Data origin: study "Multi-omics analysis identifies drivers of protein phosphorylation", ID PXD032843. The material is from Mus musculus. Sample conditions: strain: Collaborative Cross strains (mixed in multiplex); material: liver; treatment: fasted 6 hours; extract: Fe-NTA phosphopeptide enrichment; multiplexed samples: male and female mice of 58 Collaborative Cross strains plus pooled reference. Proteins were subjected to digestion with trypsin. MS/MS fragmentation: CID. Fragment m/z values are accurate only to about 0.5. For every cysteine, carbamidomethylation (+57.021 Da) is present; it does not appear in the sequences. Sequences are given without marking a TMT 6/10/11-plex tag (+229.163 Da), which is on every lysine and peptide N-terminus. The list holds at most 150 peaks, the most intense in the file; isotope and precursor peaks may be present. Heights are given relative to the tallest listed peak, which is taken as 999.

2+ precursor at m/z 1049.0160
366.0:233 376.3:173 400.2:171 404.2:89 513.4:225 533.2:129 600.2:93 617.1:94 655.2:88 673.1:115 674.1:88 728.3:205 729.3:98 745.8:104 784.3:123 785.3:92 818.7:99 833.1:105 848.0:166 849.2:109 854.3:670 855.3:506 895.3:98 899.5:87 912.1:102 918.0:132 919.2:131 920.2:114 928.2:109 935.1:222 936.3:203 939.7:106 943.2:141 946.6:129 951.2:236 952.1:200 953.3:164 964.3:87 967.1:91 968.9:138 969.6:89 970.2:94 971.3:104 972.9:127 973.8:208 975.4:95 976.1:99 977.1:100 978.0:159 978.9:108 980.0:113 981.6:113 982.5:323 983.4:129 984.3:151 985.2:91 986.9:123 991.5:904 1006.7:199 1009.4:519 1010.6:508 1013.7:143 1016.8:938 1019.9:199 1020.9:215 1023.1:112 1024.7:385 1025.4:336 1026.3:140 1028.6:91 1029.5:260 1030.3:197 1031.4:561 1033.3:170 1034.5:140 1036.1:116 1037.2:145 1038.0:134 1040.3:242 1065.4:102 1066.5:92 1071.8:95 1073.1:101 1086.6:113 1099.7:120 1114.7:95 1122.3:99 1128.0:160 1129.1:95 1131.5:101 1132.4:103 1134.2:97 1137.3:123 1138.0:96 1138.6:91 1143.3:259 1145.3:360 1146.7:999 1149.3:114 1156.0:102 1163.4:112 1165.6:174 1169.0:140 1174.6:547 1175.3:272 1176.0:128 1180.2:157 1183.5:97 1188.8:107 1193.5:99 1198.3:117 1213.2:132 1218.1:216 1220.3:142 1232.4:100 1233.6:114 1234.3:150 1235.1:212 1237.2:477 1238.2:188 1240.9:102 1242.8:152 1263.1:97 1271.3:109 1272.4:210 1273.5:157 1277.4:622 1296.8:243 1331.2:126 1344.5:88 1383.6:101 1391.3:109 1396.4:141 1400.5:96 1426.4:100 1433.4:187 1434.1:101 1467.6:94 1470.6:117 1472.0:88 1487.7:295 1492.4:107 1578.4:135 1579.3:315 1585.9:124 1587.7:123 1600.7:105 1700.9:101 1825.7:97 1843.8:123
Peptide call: GLLSQGS[+79.9663]PLSWEETQR
Estimated probability: 0.80
Could also be: GLLS[+79.9663]QGSPLSWEETQR (0.05)
These differ only in where the modification sits.
Matched peaks for the first candidate: 404.2 y3 | 533.2 y4 | 1145.3 y9 | 400.2 b2 | 513.4 b3 | 600.2 b4 | 728.3 b5 | 854.3 b7-98 | 1031.4 b8-18 or y8-17 | 729.3 b5 13C